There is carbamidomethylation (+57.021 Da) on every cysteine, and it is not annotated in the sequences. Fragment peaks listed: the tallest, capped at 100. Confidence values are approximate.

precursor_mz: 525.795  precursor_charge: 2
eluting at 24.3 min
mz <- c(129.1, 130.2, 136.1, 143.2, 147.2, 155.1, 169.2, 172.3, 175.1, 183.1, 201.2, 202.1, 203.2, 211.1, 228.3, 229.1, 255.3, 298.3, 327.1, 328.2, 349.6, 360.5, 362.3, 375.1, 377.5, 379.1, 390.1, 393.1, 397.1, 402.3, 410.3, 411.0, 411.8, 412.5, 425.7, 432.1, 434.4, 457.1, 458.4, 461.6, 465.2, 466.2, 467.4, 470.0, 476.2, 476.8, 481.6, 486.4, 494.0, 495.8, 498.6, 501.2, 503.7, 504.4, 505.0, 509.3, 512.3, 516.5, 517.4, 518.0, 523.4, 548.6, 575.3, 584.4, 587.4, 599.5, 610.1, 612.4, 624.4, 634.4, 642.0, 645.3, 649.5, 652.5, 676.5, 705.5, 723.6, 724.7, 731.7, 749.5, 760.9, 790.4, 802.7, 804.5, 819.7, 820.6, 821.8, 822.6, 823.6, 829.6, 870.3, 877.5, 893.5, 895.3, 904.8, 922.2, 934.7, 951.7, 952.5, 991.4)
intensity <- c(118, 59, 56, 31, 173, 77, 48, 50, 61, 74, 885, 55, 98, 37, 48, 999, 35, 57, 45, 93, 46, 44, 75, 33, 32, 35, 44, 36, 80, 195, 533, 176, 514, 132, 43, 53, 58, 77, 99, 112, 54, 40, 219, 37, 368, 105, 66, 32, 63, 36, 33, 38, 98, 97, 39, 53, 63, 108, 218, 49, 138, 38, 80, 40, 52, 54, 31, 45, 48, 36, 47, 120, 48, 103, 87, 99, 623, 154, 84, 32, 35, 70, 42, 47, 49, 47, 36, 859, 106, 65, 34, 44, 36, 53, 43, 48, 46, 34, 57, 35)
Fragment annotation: y1 +K = 147.2 | y4 +KFT = 523.4 | y5 +E = 652.5 | y6 +A = 723.6 | y7 +V = 822.6 | y7 2+ = 411.8 | y8 2+ +E = 476.2 | b2 +VE = 229.1 | b3 +V = 328.2 | b7 2+ = 402.3 | y1-H2O = 129.1 | y5-H2O = 634.4 | y6-H2O = 705.5 | y7-H2O = 804.5 | y8-H2O 2+ = 467.4 | a2 = 201.2 | y6 13C = 724.7 | y7 13C = 823.6
Match: VEVAEKFTK [0.99]
Mods: none; Intensity explained: 52%; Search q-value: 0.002; Protein's organism: Methylorubrum extorquens; Precursor neutral mass: 1049.575 Da; Residues whose order the peaks leave open: K6-F7

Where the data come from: The sample originates from Methylorubrum extorquens PA1. Recorded for this sample: strain: PA1; material: bacterial cells. The digesting enzyme was trypsin. The peptide ions were fragmented by HCD; the mass spectrometer was Orbitrap Fusion. Fragments were measured at unit resolution, so match them within 0.5 m/z.